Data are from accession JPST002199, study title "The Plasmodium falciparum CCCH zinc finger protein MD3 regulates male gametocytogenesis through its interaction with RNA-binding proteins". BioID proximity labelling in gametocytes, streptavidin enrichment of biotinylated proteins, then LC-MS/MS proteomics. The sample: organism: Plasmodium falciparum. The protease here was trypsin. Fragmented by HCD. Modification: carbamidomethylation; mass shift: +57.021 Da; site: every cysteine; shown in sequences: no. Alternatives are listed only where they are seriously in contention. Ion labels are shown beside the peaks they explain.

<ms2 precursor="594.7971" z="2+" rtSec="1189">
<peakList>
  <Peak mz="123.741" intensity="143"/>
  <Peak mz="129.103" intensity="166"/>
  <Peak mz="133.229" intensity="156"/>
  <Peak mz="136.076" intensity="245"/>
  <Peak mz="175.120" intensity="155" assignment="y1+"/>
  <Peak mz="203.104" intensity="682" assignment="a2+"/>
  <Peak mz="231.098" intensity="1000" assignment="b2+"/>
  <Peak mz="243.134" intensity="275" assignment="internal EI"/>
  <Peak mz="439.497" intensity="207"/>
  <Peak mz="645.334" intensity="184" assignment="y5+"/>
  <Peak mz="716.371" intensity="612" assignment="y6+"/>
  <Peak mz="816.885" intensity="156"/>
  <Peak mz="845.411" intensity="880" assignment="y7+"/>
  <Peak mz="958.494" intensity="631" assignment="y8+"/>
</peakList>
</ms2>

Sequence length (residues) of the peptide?
It has 10 residues.

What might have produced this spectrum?
TEIEANNIER
Reliability: 99%